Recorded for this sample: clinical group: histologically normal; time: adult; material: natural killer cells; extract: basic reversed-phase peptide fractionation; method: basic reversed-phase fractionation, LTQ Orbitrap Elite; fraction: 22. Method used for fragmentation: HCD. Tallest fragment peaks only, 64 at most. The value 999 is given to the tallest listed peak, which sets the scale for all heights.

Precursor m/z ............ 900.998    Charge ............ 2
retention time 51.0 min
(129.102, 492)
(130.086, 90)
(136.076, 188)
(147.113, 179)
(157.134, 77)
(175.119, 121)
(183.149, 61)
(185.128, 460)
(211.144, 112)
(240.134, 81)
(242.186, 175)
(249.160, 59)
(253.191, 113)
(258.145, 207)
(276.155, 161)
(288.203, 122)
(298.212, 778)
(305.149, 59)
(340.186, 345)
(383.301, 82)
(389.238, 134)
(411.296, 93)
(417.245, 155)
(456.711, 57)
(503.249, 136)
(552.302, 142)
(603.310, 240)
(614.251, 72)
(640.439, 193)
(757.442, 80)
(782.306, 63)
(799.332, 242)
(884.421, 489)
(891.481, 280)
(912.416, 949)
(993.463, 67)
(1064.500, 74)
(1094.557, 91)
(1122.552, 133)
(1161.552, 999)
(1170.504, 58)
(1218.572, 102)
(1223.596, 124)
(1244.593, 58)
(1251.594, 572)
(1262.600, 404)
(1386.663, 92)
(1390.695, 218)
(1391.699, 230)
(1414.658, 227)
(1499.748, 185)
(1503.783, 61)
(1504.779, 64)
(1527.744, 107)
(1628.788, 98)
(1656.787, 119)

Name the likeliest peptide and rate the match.
- LALLKTPAQFDADELR | 0.99

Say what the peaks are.
y10 (1161.552), b3 (298.212), b2 (185.128), y11 (1262.600), y5 (603.310), y12 isotope (1391.699), y12 (1390.695), b6 (640.439), y3 (417.245), y2 (288.203), y1 (175.119), b4 (411.296), a4 (383.301), a2 (157.134), y9 (1064.500), y8 (993.463), y13 isotope (1504.779), y13 (1503.783), y11-H2O (1244.593)

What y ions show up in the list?
y1, y2, y3, y5, y8, y9, y10, y11, y12 and y13.